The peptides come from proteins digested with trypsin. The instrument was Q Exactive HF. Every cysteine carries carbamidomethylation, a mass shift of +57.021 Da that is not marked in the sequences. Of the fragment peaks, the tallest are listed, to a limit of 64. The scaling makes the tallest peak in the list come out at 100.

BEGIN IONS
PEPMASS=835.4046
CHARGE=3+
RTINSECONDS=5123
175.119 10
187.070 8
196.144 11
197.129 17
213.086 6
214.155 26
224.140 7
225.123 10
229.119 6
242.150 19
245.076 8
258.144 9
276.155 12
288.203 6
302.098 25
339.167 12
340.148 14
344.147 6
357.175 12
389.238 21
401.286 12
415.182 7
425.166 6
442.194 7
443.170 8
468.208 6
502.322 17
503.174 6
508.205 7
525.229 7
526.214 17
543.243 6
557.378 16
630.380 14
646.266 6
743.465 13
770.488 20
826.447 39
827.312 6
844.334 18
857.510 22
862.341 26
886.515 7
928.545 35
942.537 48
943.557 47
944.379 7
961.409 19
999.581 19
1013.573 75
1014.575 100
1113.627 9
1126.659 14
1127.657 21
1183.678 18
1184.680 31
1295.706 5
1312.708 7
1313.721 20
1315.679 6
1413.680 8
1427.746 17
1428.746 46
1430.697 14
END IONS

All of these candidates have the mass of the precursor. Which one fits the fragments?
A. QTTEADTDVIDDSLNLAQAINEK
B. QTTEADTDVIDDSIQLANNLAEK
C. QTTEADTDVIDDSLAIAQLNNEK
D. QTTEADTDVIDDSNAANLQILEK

QTTEADTDVIDDSNAANLQILEK, candidate D. Ion types: b and y; matched: 8 for A, 7 for B, 7 for C and 14 for D.

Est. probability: 0.99
Assigned peaks:
y2 +EK	276.155
y3 +L	389.238
y4 +I	502.322
y5 +Q	630.380
y6 +L	743.465
y7 +N	857.510
y8 +A	928.545
y9 +A	999.581
y10 +N	1113.627
y12 +DS	1315.679
y13 +D	1430.697
b6	646.266
b8 +TD	862.341
b9 +V	961.409
y2-18	258.144
y13-17	1413.680
b2-17	213.086
b4-18	442.194
b8-18	844.334
b9-17	944.379
internal-IDD	344.147
Apparently also in the isolation window: QLDEGIAGDNVGVLLR (2+, m/z 834.95): y1 175.119, b2 242.150, y2 288.203, b3 357.175, y3 401.286, b5 543.243, y5 557.378, y7 770.488, y9 942.537, y10 1013.573, y11 1126.659, y12 1183.678, y14 1427.746